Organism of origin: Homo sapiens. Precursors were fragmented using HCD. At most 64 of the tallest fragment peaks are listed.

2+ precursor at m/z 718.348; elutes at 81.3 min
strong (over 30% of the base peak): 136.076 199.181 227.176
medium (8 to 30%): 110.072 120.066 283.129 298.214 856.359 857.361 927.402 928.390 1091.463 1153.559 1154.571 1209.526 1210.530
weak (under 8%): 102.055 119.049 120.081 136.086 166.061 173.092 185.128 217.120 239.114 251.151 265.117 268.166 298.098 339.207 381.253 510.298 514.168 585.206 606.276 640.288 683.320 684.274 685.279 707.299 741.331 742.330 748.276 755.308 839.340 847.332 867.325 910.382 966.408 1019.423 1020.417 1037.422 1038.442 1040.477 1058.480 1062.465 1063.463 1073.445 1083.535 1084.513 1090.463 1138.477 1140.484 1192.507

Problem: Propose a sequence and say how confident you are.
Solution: IIATAVC[+57.0215]HTDAYT (0.99)

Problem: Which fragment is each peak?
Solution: 102.06 (y(1)-H2O), 110.07 (immonium H), 120.07 (y(1)), 136.08 (immonium Y), 173.09 (internal-AT), 185.13 (internal-IA), 199.18 (a(2)), 227.18 (b(2)), 239.11 (internal-HT), 265.12 (y(2)-H2O), 283.13 (y(2)), 298.10 (internal-C[+57.0215]H), 298.21 (b(3)), 381.25 (b(4)-H2O), 514.17 (internal-C[+57.0215]HTD), 707.30 (y(6)), 867.33 (y(7)), 966.41 (y(8)), 1019.42 (y(9)-H2O), 1020.42 (y(9)-H2O isotope), 1037.42 (y(9)), 1138.48 (y(10)), 1153.56 (b(11)), 1154.57 (b(11) isotope), 1209.53 (y(11)), 1210.53 (y(11) isotope)

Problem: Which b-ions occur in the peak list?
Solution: b2, b3 and b11.

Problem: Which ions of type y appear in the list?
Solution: y1, y2, y6, y7, y8, y9, y10 and y11.